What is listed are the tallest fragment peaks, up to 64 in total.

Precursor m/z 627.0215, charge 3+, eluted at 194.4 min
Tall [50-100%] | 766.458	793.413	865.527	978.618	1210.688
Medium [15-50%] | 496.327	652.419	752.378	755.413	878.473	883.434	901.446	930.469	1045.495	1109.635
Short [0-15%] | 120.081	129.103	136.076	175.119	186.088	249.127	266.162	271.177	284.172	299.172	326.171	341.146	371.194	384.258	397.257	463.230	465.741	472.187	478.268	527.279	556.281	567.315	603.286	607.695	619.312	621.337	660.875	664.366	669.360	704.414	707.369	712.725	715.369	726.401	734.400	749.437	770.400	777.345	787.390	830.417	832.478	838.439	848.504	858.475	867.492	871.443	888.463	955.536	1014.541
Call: AGGLLEQTMLVNGVVLHK (99%)
PTMs: none | Formula: C83H143N23O24S | Monoisotopic mass: 1878.0397 Da | Explained intensity: 60% | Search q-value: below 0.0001 | Protein match: T-complex protein 1 subunit epsilon (BN1205_047080, B9PUM9) | Order taken from the database: A1-G3, E6-Q7, G13-V14, H17-K18
Identified fragments: 284.172 (y2+), 397.257 (y3+), 496.327 (y4+), 652.419 (y6+), 766.458 (y7+), 865.527 (y8+), 978.618 (y9+), 1109.635 (y10+), 1210.688 (y11+), 734.400 (y13++), 186.088 (b3+), 299.172 (b4+), 669.360 (b7+), 770.400 (b8+), 901.446 (b9+), 1014.541 (b10+), 129.103 (y1-H2O+), 266.162 (y2-H2O+), 749.437 (y7-NH3+), 848.504 (y8-NH3+), 660.875 (y12-H2O++), 867.492 (y16-NH3++), 883.434 (b9-H2O+), 858.475 (b17-NH3++), 271.177 (a4+), 621.337 (precursor-NH3+++), 371.194 (internal LEQ)

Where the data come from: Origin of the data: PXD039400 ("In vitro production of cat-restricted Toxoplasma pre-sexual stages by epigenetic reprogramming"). Species listed for the study: Homo sapiens and Toxoplasma gondii RH. Conditions of this sample: strain: RH AP2XII-1 mAID / AP2XI-2 mAID; material: infected human foreskin fibroblast cells; genotype: AP2XII-1 and AP2XI-2 conditional double knockdown (auxin-inducible degron); treatment: indole-3-acetic acid (AP2 depletion); time: 48 h; medium: DMEM with 10% fetal bovine serum. Digestion protease: trypsin. These spectra were measured on Q Exactive HF.